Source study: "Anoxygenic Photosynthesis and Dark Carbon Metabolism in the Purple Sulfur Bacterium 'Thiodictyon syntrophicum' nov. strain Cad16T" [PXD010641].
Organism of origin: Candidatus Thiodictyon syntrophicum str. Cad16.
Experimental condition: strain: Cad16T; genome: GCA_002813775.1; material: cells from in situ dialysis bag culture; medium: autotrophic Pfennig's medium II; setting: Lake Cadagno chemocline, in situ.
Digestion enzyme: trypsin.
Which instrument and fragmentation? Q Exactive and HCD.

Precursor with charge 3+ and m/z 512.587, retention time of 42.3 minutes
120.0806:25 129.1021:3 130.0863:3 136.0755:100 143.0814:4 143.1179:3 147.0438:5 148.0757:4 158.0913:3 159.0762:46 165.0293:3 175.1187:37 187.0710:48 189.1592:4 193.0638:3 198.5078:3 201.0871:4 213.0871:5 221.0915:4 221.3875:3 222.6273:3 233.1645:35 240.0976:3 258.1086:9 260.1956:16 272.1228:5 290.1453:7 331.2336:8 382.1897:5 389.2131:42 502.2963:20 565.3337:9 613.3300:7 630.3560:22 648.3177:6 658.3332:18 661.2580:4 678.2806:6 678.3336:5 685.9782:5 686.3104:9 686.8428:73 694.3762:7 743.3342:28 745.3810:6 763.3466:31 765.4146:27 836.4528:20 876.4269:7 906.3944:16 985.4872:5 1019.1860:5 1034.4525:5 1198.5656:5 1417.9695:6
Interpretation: YGGDREIDQIVDR
Reliability: 99%
Could also be: none
Modifications: none | Calculated monoisotopic mass: 1534.7376 Da | Backbone bonds with an ion: 9 of 12 | Protein: Reaction center protein M chain (THSYN_31130, A0A2K8UIS0) | Protein's organism: Candidatus Thiodictyon | Measured neutral mass: 1534.739 Da
Fragment annotation: 175.12: y1, 290.15: y2, 389.21: y3, 502.30: y4, 630.36: y5, 745.38: y6, 658.33: y11²⁺, 686.84: y12²⁺, 221.09: b2, 678.28: b6, 906.39: b8, 1034.45: b9, 158.09: y1-NH3, 613.33: y5-NH3, 678.33: y12-NH3²⁺, 661.26: b6-NH3, 136.08: immonium Y